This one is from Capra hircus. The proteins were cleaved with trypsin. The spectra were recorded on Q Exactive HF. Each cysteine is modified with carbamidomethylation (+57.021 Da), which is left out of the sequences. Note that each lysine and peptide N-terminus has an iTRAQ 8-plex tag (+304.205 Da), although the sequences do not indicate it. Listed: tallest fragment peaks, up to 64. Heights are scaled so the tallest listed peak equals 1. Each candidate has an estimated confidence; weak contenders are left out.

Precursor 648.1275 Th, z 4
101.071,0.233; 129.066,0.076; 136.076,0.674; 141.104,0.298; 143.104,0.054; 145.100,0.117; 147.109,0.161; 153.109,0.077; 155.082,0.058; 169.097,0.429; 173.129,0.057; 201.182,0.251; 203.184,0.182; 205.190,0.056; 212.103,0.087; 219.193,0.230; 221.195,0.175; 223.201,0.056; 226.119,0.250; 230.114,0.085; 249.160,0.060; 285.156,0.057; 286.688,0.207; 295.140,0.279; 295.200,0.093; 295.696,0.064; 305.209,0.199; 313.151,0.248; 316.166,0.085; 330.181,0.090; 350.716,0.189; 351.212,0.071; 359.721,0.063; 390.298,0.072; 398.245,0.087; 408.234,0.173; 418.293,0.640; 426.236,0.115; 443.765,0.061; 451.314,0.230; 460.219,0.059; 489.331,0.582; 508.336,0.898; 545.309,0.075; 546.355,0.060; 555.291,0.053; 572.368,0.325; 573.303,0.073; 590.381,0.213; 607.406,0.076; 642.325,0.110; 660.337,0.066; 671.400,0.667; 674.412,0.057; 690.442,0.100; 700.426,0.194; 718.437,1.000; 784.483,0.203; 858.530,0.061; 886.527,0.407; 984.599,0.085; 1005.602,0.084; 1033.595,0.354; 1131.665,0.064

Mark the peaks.
y(1)+ +K 451.314; y(2)+ +G 508.336; y(3)+ +Y 671.400; y(4)+ +L 784.483; y(6)+ +SL 984.599; y(7)+ +F 1131.665; b(1)+ +L 418.293; b(2)+ +A 489.331; b(3)+ +T 590.381; b(4)+ +Q 718.437; b(6)+ +PA 886.527; b(7)+ +F 1033.595; b(3)-H2O+ 572.368; b(4)-H2O+ 700.426; a(1)+ 390.298; a(4)+ 690.442; a(6)+ 858.530; a(7)+ 1005.602; internal-AG 129.066; internal-PA 169.097; internal-TQ-H2O 212.103; internal-QP 226.119; internal-TQ 230.114; internal-PAGS 313.151; internal-PAF 316.166; internal-PAGSL 426.236; internal-PAGSLF 573.303; imm. Q 101.071; imm. Y 136.076; whole tag 305.209

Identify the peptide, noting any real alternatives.
LATQPAFPAGSLFSLLYGK [almost certain]

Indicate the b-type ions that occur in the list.
b1, b2, b3, b4, b6 and b7.

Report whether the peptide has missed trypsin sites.
Zero.

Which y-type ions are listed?
y1, y2, y3, y4, y6 and y7.

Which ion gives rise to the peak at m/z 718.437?
m/z 718.437 = b(4)+; the first 4 residues (LATQ), charge 1+.